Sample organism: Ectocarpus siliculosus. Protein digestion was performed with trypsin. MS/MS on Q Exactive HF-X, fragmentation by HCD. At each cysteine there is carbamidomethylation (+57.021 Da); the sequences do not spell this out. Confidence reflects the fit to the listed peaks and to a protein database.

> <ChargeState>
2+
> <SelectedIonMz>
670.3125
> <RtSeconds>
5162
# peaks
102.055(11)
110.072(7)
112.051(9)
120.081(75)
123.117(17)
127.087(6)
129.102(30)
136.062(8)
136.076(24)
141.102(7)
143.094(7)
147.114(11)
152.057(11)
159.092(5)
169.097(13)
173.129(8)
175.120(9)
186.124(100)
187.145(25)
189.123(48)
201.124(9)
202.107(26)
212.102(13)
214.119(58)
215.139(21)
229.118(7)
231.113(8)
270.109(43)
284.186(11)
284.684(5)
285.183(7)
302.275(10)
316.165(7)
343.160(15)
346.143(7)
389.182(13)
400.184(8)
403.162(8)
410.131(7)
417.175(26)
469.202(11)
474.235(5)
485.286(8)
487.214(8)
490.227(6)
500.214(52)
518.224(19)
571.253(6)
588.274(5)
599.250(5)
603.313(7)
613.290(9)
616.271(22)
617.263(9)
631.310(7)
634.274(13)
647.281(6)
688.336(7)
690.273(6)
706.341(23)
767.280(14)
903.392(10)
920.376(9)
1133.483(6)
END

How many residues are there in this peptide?
Number of residues: 13.

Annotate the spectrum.
186.12 → a2
120.08 → imm F
214.12 → b2
189.12 → y2
270.11 → internal PGD
417.18 → internal FPGD
187.15 → internal TL-28
706.34 → y7
616.27 → b6-18
215.14 → internal TL
518.22 → internal PGDFT
343.16 → b3
389.18 → internal GSFP
634.27 → b6
469.20 → b5-18
102.06 → imm E
903.39 → b9
201.12 → internal VE-28
617.26 → b6-17
487.21 → b5
400.18 → b4
631.31 → internal PGDFTL
229.12 → internal VE
688.34 → y7-18
1133.48 → b11-18

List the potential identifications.
NVEGSFPGDFTLG
Posterior probability: 99%

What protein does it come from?
Light harvesting complex protein (LHCP48, D8LNK6), residues 145 to 157 (other genes whose proteins hold it: 14).

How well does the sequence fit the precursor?
The computed m/z is 670.3119; the error is therefore +0.9 ppm.

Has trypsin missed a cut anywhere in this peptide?
No, none.

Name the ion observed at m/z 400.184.
The ion b4 gives the peak at m/z 400.184; it corresponds to the first 4 residues (NVEG), charge 1+.